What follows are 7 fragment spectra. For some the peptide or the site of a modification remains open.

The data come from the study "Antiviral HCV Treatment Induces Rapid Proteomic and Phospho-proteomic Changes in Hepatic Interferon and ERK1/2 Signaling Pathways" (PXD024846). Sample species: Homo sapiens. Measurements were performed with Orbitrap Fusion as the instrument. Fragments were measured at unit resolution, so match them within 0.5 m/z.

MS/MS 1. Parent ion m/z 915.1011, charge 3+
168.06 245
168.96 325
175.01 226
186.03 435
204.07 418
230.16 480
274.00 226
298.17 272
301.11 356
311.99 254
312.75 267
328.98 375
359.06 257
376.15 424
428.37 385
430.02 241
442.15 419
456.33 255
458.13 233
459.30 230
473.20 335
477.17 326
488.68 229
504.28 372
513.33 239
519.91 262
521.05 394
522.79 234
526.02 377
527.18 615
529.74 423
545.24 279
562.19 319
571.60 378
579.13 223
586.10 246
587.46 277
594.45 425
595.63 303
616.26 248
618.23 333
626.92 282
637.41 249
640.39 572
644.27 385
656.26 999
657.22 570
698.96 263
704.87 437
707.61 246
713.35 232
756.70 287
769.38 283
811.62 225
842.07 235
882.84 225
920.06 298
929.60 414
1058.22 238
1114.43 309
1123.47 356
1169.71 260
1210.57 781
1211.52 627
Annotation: y1 at 175.01 | a1 at 301.11 | b1 or y6 2+ at 328.98 | y3 at 359.06 | b2 at 458.13 | b3-H2O at 527.18 | b3 at 545.24 | a4 at 616.26 | b4 at 644.27 | y6 at 656.26 | b5-H3PO4 at 713.35 | y7 at 769.38 | prec-H3PO4 3+ at 882.84 | y11 at 1210.57 | y11 M+1 at 1211.52
Match: (tmt)-VESVS(ph)SEETFEPSQELPAEALR (possible, 55%); else (tmt)-VESVSS(ph)EETFEPSQELPAEALR (possible, 40%); else (tmt)-VES(ph)VSSEETFEPSQELPAEALR (unlikely, 5%)

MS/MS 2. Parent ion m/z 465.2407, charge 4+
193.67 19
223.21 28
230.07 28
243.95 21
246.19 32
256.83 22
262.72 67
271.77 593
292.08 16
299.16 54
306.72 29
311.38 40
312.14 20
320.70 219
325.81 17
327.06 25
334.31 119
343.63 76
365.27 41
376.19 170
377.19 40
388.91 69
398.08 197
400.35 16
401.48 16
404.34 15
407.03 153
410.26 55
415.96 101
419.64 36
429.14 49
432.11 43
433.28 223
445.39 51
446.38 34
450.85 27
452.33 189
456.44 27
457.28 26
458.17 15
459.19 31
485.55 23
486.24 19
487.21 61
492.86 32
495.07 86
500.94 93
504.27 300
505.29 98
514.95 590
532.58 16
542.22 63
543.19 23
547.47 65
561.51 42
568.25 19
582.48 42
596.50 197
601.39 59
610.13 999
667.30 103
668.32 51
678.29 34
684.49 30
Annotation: b3-H3PO4 2+ at 271.77 | y3 2+ at 334.31 | y1 at 376.19 | y1 M+1 at 377.19 | b8 3+ at 398.08 | y8 3+ at 407.03 | y4 2+ at 415.96 | b9 3+ at 452.33 | b10 3+ at 495.07 | y2 at 504.27 | y2 M+1 at 505.29 | b7 2+ at 514.95 | b3-H3PO4 at 542.22 | b3-H3PO4 M+1 at 543.19 | b8-H3PO4 2+ at 547.47 | b8 2+ at 596.50 | y8 2+ at 610.13 | y3 at 667.30 | y3 M+1 at 668.32
Match: (tmt)-RSS(ph)PPGHYYQK(tmt) (probable, 90%); else (tmt)-RS(ph)SPPGHYYQK(tmt) (unlikely, 10%)

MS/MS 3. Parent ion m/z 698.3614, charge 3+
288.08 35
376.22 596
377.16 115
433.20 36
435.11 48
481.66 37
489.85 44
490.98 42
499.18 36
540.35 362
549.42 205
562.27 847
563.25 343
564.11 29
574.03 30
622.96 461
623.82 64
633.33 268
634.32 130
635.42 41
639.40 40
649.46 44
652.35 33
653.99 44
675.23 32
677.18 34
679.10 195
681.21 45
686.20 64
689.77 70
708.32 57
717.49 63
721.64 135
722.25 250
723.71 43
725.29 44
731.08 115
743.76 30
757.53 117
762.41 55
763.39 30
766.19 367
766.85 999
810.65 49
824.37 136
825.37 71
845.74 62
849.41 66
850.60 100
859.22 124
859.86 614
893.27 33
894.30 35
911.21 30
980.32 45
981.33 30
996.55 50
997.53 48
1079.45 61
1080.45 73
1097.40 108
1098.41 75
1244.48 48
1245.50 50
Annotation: y1 at 376.22 | y1 M+1 at 377.16 | b8-H2O 2+ at 540.35 | b8 2+ at 549.42 | y2 at 562.27 | y2 M+1 at 563.25 | b9 2+ at 622.96 | y3 at 633.33 | y3 M+1 at 634.32 | b4-NH3 at 708.32 | b12-H3PO4 2+ at 717.49 | b11-H2O 2+ or b11-NH3 2+ at 722.25 | b4 at 725.29 | b11 2+ at 731.08 | b12-H2O 2+ at 757.53 | y4 at 762.41 | y4 M+1 at 763.39 | b12 2+ at 766.85 | b5 at 824.37 | b5 M+1 at 825.37 | y5 at 849.41 | b13-H2O 2+ at 850.60 | b13 2+ at 859.86 | y6 at 996.55 | b8-H2O at 1079.45 | b8-NH3 at 1080.45 | b8 at 1097.40 | b8 M+1 at 1098.41 | b9 at 1244.48
Match: (tmt)-SQS(ph)IVSSVFSEAWK(tmt) (likely, 65%); else (tmt)-S(ph)QSIVSSVFSEAWK(tmt) (unlikely, 35%)

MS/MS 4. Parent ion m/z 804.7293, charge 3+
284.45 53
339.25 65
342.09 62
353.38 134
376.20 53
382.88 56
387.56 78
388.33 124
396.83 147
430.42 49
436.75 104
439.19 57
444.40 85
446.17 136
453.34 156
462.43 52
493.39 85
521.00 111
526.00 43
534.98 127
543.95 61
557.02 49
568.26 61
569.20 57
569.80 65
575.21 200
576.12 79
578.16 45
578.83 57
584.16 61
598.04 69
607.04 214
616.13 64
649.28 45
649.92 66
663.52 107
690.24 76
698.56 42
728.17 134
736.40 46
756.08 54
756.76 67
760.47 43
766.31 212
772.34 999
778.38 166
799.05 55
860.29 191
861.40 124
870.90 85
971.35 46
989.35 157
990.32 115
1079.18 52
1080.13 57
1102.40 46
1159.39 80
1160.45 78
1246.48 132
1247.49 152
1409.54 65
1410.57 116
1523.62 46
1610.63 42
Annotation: y3-NH3 at 342.09 | b4-H3PO4 2+ at 353.38 | b5-H3PO4 2+ at 396.83 | y4 at 446.17 | b6-H3PO4 2+ at 453.34 | b7-H3PO4 2+ at 534.98 | b3-H3PO4 at 568.26 | y5 at 575.21 | y5 M+1 at 576.12 | b8-H3PO4 2+ at 578.16 | b9-H3PO4 2+ at 607.04 | b3-NH3 at 649.28 | b10-H3PO4 2+ at 663.52 | y6 at 690.24 | b11-H3PO4 2+ at 728.17 | prec-H3PO4 3+ at 772.34 | y8 at 860.29 | y8 M+1 at 861.40 | b14-H3PO4 2+ at 870.90 | y9-H2O at 971.35 | y9 at 989.35 | y9 M+1 at 990.32 | y10 at 1102.40 | y11 at 1159.39 | y12 at 1246.48 | y13 at 1409.54
Match: (tmt)-RIS(ph)HSLYSGIEGLDESPSR (probable, 90%); else (tmt)-RISHS(ph)LYSGIEGLDESPSR (unlikely, 10%)

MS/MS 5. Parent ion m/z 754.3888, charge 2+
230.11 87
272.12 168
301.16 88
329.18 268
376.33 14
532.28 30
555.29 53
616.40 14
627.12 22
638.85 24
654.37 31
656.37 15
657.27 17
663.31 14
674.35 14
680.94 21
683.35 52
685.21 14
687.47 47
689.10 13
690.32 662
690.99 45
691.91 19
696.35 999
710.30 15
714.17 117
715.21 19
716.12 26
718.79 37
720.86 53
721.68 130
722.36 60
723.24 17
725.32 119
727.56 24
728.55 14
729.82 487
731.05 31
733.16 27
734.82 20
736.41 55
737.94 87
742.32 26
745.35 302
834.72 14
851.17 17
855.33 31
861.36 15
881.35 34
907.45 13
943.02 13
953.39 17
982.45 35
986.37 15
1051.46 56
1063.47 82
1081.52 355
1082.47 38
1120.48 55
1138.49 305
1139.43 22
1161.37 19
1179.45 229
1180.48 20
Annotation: y2 at 272.12 | a1 at 301.16 | b1 at 329.18 | b3 at 555.29 | y5 at 627.12 | b4 at 654.37 | y6-H3PO4 at 657.27 | a5 at 725.32 | prec-H2O 2+ at 745.35 | y8-H3PO4 at 855.33 | b6 at 881.35 | b7 at 982.45 | b8-H2O at 1051.46 | y10-H3PO4 at 1081.52 | b9-H3PO4 at 1138.49 | b9-H3PO4 M+1 at 1139.43 | y10 at 1179.45 | y10 M+1 at 1180.48
Match: (tmt)-VPEVVQTSS(ph)PR (likely, 80%); else (tmt)-VPEVVQTS(ph)SPR (unlikely, 15%)

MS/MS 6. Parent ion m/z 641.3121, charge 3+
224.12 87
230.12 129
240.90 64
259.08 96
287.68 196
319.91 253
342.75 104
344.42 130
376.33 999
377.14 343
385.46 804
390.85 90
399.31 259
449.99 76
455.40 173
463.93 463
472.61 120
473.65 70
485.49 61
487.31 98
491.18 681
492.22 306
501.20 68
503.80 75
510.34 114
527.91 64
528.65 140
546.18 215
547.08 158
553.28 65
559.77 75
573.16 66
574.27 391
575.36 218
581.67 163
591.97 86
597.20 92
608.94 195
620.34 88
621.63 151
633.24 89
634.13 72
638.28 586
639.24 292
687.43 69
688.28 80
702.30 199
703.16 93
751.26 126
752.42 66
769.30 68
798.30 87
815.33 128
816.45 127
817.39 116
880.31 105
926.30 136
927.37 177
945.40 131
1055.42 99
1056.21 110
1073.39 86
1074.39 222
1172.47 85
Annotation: y1 at 376.33 | y1 M+1 at 377.14 | b7-H3PO4 2+ at 472.61 | y2 at 491.18 | y2 M+1 at 492.22 | b3 at 546.18 | prec-H3PO4 3+ at 608.94 | y3-H2O at 620.34 | b4 at 633.24 | y3 at 638.28 | y3 M+1 at 639.24 | b5-H3PO4 at 702.30 | b5-H3PO4 M+1 at 703.16 | y4 at 751.26 | y4 M+1 at 752.42 | b6-H3PO4 at 815.33 | y5 at 880.31 | b8-H3PO4 at 1073.39
Match: (tmt)-TTNSS(ph)LEEIM(ox)DK(tmt) (likely, 80%); else (tmt)-TTNS(ph)SLEEIM(ox)DK(tmt) (unlikely, 15%)

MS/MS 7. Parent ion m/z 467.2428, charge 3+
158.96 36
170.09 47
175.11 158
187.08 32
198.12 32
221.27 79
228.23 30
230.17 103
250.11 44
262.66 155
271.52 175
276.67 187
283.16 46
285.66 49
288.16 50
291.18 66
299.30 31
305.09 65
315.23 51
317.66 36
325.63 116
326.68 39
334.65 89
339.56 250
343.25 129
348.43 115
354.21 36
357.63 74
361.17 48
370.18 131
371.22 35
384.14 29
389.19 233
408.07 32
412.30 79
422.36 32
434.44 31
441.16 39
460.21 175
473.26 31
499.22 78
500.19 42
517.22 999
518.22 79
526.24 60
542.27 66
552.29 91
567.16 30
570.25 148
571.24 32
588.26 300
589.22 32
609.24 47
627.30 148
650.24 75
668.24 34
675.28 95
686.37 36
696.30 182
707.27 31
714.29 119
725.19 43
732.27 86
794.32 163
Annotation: y1 at 175.11 | y2 at 288.16 | a1 at 315.23 | b4 2+ at 334.65 | b1 at 343.25 | y3 at 389.19 | b2-H3PO4 at 412.30 | y4 at 460.21 | y5-H2O at 499.22 | y5 at 517.22 | y5 M+1 at 518.22 | b3 at 567.16 | b4-H3PO4 at 570.25 | y6 at 588.26 | y6 M+1 at 589.22 | b5-H3PO4 at 627.30 | b4-H2O at 650.24 | b4 at 668.24 | y7 at 675.28 | b5-H2O at 707.27 | b6-H3PO4 or y8-H2O at 714.29 | b5 at 725.19 | y8 at 732.27 | b6-H2O at 794.32
Match: (tmt)-LS(ph)GTGSAGATIR (confident, 98%)